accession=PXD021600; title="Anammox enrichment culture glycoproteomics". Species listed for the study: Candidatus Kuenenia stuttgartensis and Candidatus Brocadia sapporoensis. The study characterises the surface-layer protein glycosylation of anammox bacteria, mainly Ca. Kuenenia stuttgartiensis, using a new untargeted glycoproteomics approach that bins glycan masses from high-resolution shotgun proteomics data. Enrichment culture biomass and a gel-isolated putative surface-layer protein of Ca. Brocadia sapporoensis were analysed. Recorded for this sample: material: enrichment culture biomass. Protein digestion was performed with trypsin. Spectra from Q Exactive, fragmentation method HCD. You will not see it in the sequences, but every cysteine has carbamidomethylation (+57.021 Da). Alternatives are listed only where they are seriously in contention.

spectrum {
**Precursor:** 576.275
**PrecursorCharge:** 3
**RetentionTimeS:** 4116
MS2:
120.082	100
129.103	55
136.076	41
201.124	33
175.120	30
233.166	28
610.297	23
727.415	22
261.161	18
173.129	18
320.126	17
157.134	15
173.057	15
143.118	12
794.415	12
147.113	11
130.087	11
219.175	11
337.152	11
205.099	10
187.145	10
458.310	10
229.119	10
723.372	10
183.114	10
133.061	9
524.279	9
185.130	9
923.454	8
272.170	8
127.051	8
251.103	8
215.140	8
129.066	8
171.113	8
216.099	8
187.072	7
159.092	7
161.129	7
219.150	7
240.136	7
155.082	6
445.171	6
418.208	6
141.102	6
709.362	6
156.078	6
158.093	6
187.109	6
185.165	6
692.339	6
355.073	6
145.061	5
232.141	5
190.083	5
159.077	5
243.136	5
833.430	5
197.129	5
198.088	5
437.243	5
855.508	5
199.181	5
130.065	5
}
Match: TNSDTSVVEAAQSFE[Methyl]K - weak, 40%
Measured neutral mass: 1725.803 Da
Assignments: 120.082 (Imm-F) | 129.103 (y1-18) | 130.087 (y1-17) | 147.113 (y1) | 198.088 (b2-18) | 216.099 (b2) | 437.243 (y3) | 524.279 (y4) | 723.372 (y6) | 794.415 (y7) | 923.454 (y8)